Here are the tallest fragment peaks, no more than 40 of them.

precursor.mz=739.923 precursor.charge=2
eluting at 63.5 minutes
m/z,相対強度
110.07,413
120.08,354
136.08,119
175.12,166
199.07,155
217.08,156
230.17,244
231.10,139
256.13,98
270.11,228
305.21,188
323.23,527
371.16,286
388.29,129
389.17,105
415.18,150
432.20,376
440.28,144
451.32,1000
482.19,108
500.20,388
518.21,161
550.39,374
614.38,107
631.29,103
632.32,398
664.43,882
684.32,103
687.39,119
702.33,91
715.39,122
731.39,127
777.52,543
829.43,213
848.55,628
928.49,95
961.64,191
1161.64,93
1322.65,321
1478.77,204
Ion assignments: 451.32 is y1 +K(tmtpro), 550.39 is y2 +V, 664.43 is y3 +N, 777.52 is y4 +I, 848.55 is y5 +A, 961.64 is y6 +I, 217.08 is b2 +DT, 389.17 is b4 +AT, 518.21 is b5 +E, 631.29 is b6 +I, 702.33 is b7 +A, 199.07 is b2-18, 270.11 is b3-18, 371.16 is b4-18, 500.20 is b5-18, 684.32 is b7-18, 231.10 is int. TE, 305.21 is whole tag
Best match: DTATEIAINVK(tmtpro), probability 0.99
Chemical formula: C58[13C]7H112N14[15N]2O22
Monoisotopic mass: 1477.8313 Da
Share of listed intensity explained: 55%
Cleavages seen: 8 of 10
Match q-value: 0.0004
Precursor neutral mass: 1477.831 Da
Residues the ladder does not order: D1-T2, A3-T4

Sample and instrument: Source species: Rattus norvegicus. Sample conditions: material: hippocampus; time: young adult (8 weeks old at start); tmt mix: ethanol gavage and water gavage rats; fraction: 15. The enzyme used for digestion was trypsin. Analysis was carried out on Q Exactive HF.